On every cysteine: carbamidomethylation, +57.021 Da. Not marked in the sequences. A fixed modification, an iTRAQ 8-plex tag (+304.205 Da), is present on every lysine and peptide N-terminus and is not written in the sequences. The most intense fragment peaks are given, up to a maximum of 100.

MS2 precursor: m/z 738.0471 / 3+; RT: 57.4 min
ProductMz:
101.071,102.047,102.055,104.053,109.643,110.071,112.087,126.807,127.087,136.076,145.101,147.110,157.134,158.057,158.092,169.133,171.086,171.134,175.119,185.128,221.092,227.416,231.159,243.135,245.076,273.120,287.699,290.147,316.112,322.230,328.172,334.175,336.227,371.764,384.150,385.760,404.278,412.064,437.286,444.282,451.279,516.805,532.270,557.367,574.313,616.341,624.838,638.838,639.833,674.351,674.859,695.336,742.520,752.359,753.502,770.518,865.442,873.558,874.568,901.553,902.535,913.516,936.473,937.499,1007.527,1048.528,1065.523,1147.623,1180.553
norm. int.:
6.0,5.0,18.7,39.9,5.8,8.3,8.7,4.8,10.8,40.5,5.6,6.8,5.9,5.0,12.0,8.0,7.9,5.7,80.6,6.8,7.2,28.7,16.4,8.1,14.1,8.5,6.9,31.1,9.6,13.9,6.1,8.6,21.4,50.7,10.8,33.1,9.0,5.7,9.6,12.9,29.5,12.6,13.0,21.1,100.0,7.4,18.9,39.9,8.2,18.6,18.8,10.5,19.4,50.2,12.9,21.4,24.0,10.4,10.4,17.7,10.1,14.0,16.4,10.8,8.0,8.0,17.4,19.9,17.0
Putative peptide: RLPVMMDEALGYLEDR
Posterior probability: 0.99
Chemical formula: C89[13C]7H158N25[15N]O29S2
Explained intensity: 72%
Bonds covered: 14 of 15
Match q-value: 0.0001
Order not fixed by the main ion series: L13-E14
Peak annotations: y1+ +R at 175.119 | y2+ +D at 290.147 | y4+ +LE at 532.270 | y5+ +Y at 695.336 | y6+ +G at 752.359 | y7+ +L at 865.442 | y8+ +A at 936.473 | y9+ +E at 1065.523 | y10+ +D at 1180.553 | b1++ +R at 231.159 | b2++ +L at 287.699 | b3++ +P at 336.227 | b4+ +V at 770.518 | b4++ at 385.760 | b5+ +M at 901.553 | b5++ at 451.279 | b6++ +M at 516.805 | b7+ +D at 1147.623 | b7++ at 574.313 | b8++ +E at 638.838 | b9++ +A at 674.351 | y1-NH3+ at 158.092 | y2-NH3+ at 273.120 | b2-NH3+ at 557.367 | b4-NH3+ at 753.502 | a4+ at 742.520 | a5+ at 873.558 | int AL-CO at 157.134 | int AL at 185.128 | int GY at 221.092 | int LE at 243.135 | int DE at 245.076 | int DEA at 316.112 | int LGY at 334.175 | imm. E at 102.055 | imm. M at 104.053 | imm. R-NH3 at 112.087 | imm. Y at 136.076 | a5+ isotope at 874.568

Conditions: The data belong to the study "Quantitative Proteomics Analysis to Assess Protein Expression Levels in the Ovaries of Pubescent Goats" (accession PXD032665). The sample was obtained from Capra hircus. The study compares ovarian protein abundance between prepubertal and pubertal goats of an indigenous breed to find proteins linked to puberty onset. Left ovaries from three prepubertal and three pubertal goats were labelled with iTRAQ, pooled and analysed together by LC-MS/MS. Recorded for this sample: strain: Anhui white goat; material: ovary; itraq mix: prepubertal and pubertal ovaries. Protein digestion was performed with trypsin. These spectra were measured on Q Exactive HF.